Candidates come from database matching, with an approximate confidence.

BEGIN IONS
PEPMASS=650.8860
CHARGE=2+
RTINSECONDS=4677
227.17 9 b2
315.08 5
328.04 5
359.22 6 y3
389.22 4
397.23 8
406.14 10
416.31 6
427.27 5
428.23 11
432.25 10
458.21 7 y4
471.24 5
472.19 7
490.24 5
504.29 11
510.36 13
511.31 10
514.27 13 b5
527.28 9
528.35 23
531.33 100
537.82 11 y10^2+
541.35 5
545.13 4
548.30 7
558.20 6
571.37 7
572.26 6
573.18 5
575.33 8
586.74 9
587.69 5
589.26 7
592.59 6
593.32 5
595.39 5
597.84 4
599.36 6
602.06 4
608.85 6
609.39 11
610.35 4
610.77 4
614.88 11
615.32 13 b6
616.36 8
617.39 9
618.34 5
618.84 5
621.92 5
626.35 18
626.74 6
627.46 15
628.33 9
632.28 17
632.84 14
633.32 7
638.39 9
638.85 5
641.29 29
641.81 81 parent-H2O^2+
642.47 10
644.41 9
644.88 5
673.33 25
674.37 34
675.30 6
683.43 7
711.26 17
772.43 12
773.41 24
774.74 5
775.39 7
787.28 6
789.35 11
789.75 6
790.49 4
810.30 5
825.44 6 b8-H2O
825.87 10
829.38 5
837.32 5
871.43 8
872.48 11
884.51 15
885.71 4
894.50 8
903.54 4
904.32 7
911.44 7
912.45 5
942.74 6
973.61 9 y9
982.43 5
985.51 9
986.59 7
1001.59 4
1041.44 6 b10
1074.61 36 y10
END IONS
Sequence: LLTGETEVVVIK
P(correct): 0.99
Molecular formula: C59H105N13O19; Theoretical neutral mass: 1299.7650 Da; Explained intensity: 19%; Bonds covered: 7 of 11; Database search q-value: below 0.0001; Source protein: Altered inheritance of mitochondria protein 24, mitochondrial (AB1Y20_014598, A0AB34IB98); Position in protein: 181-192; Species: Prymnesium parvum

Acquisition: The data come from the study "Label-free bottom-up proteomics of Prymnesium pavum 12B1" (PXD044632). Source organism: Prymnesium parvum. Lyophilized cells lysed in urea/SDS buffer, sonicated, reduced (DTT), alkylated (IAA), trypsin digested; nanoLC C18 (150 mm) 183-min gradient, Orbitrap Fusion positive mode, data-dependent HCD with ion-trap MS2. Sample conditions: strain: 12B1; material: lyophilized cell pellet; extract: tryptic peptides (urea/SDS lysate). Peptides were produced with trypsin as the protease. Spectra from Orbitrap Fusion, fragmentation method CID. The fragment scans are low resolution (about ±0.5 m/z).